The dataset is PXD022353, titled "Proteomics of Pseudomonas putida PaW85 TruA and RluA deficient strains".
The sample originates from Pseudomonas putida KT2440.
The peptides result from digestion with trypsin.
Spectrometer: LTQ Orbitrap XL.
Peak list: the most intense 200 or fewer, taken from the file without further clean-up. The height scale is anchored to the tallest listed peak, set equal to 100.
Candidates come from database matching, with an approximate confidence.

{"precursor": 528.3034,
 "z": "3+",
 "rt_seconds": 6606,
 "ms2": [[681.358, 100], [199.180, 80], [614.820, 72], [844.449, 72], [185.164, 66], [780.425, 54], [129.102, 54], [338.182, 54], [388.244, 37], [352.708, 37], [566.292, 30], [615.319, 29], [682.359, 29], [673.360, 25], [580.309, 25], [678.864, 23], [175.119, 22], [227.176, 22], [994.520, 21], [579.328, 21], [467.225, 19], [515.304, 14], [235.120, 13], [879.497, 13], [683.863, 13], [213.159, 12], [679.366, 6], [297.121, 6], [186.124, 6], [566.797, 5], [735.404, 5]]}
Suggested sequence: ILKPHDVVTLEYR
Probability: 0.99
Elemental formula: C73H119N19O20
Monoisotopic mass: 1581.8879 Da
Precursor error: +0.3 ppm
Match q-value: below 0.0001
Protein: Lipoprotein (PP_2462, Q88K30)
Position in protein: 92-104
Measured neutral mass: 1581.888 Da
Stretches of unproven order: none
Assignments: y1 (175.119), a2 (199.180), b2 (227.176), int. PH (235.120), y2 (338.182), b6 2+ (352.708), y3 (467.225), y9 2+ (566.292), y9 2+ M+1 (566.797), y4 (580.309), y10 2+ (614.820), y10 2+ M+1 (615.319), y11 2+ (678.864), y11 2+ M+1 (679.366), y5 (681.358), y5 M+1 (682.359), y12 2+ (735.404), y6 (780.425), y7 (879.497), y8 (994.520)